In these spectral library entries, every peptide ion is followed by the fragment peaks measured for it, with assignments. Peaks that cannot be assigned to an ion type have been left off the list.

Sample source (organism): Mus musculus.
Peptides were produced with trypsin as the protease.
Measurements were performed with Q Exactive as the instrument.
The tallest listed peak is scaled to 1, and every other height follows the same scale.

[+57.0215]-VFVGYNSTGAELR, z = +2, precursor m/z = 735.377
102.055 (0.03) immonium E;
120.080 (0.22) immonium F;
129.101 (1.00) a(1);
136.075 (0.13) immonium Y;
158.091 (0.02) y(1)-NH3;
175.116 (0.12) y(1);
276.169 (0.82) a(2);
288.201 (0.10) y(2);
304.163 (0.45) b(2);
403.231 (0.07) b(3);
460.253 (0.05) b(4);
545.302 (0.05) y(5);
646.349 (0.05) y(6);
733.380 (0.08) y(7);
830.396 (0.03) y(8)-NH3;
847.420 (0.15) y(8);
1010.484 (0.08) y(9);
1050.485 (0.04) y(10)-NH3;
1067.504 (0.45) y(10);
1149.550 (0.02) y(11)-NH3;
1166.571 (0.33) y(11);
1313.639 (0.06) y(12)
P(correct): 85%